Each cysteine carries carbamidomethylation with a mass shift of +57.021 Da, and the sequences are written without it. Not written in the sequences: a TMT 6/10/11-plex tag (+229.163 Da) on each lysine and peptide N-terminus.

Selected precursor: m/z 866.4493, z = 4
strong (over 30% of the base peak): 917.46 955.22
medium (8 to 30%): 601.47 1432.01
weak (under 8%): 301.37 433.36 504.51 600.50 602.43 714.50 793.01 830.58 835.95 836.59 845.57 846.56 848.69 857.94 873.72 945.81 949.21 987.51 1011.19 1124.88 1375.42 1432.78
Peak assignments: y2 +GK at 433.36; y4 +PA at 601.47; y4++ at 301.37; y5 +I at 714.50; y6 +M at 845.57; b23+++ at 835.95; b24+++ +I at 873.72; b25++ +M at 1375.42; b25+++ at 917.46; b26++ +I at 1432.01; b26+++ at 955.22; b28+++ +PA at 1011.19; y4 M+1 at 602.43; y6 M+1 at 846.56
First choice: GRGGPPGQFHDNANGGQNGTVQEIMIPAGK - fairly high, 90%
Modifications: only the fixed ones; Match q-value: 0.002; Precursor neutral mass: 3461.768 Da; Residues whose order the peaks leave open: G1-E23, P27-A28, G29-K30

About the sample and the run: The specimen is from Homo sapiens. Protein cleavage by trypsin. How were the spectra acquired? On Orbitrap Fusion Lumos, using CID. Fragment tolerance: 0.5 m/z.